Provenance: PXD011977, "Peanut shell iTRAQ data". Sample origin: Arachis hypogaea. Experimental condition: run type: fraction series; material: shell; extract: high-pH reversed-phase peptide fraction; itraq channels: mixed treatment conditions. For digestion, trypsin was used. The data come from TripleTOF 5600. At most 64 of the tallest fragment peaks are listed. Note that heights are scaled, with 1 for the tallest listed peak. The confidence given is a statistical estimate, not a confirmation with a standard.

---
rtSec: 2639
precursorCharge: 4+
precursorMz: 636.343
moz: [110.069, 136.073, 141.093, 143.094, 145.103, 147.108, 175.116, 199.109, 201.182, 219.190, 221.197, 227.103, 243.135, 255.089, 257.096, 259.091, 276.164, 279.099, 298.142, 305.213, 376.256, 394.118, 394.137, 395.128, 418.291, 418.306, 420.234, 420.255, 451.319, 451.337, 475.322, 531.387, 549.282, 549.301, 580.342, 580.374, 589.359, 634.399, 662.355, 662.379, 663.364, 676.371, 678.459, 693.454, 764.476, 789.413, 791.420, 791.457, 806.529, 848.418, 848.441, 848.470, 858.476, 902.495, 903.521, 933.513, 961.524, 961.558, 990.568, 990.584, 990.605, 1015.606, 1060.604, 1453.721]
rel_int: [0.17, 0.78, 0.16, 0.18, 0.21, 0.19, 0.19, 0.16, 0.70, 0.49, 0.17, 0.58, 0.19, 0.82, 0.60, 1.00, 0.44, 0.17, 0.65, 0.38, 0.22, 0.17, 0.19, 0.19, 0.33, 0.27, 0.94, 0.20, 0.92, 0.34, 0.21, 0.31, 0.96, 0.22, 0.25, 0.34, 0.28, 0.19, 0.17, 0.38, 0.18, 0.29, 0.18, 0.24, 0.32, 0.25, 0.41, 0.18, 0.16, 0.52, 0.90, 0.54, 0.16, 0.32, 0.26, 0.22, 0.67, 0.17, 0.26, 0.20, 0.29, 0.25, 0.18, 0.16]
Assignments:
451.319 → y1 +K(itraq8)
580.374 → y2 +E
693.454 → y3 +L
764.476 → y4 +A
990.584 → y6 +PE
420.234 → b1 +(itraq8)-D
549.282 → b2 +E
662.355 → b3 +L
791.420 → b4 +E
848.441 → b5 +G
961.524 → b6 +I
1060.604 → b7 +V
1453.721 → b10 +YDD
298.142 → internal PEA
136.073 → immonium Y
305.213 → cleaved tag
Leading candidate: (itraq8)-DELEGIVYDDVPEALEK(itraq8)
Posterior probability: 0.99
Competing matches: none close
PTMs: an iTRAQ 8-plex tag on the N-terminus and an iTRAQ 8-plex tag on K17
Elemental formula: C99[13C]14H180N24[15N]2O39
Calculated mass: 2541.3311 Da
Bonds covered: 13 of 16
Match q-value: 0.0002
Observed mass: 2541.343 Da